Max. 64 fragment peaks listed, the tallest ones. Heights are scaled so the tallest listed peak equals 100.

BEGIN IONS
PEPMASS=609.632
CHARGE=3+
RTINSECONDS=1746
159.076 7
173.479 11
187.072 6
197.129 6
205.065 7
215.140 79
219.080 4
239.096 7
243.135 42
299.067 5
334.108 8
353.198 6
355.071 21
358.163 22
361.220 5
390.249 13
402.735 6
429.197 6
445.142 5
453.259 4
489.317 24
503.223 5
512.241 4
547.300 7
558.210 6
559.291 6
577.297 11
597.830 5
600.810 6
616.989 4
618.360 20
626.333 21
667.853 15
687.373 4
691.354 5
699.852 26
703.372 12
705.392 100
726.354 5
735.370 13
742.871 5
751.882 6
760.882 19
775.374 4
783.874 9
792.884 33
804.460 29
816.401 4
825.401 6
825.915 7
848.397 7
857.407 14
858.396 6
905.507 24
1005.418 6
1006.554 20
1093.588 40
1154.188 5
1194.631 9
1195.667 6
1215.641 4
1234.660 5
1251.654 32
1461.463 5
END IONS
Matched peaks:
mz,ion
390.249,y3 +SRK
489.317,y4 +V
618.360,y5 +E
705.392,y6 +S
353.198,y6 2+
804.460,y7 +V
402.735,y7 2+
905.507,y8 +T
453.259,y8 2+
1006.554,y9 +T
1093.588,y10 +S
547.300,y10 2+
1194.631,y11 +T
597.830,y11 2+
1251.654,y12 +G
626.333,y12 2+
699.852,y13 2+ +M(ox)
735.370,y14 2+ +A
792.884,y15 2+ +D
857.407,y16 2+ +E
243.135,b2 +LE
358.163,b3 +D
429.197,b4 +A
687.373,y6-H2O
667.853,y13-CH4SO 2+
703.372,y14-CH4SO 2+
760.882,y15-CH4SO 2+
783.874,y15-H2O 2+
825.401,y16-CH4SO 2+
848.397,y16-H2O 2+
512.241,b5-CH4SO
1005.418,b10-H2O
215.140,a2
159.076,GT internal
187.072,DA internal
205.065,M(ox)G internal
219.080,AM(ox) internal
334.108,DAM(ox) internal
Assignment: LEDAM(ox)GTSTTVSEVSRK
Assignment confidence: 0.99
Modifications: oxidation on M5 | Formula: C73H127N21O31S | Monoisotopic mass: 1825.8728 Da | Intensity explained: 81% | Bond coverage: 14 of 16 | From protein: Paramyosin (MEDL_24660, A0A8S3RM96) | Location: 76-92 | Protein's organism: Mytilus edulis | Measured neutral mass: 1825.874 Da | Residues the ladder does not order: S15-K17

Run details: Organism of origin: Mytilus edulis. The protein sample was treated with trypsin for digestion. Spectrometer: Orbitrap Fusion.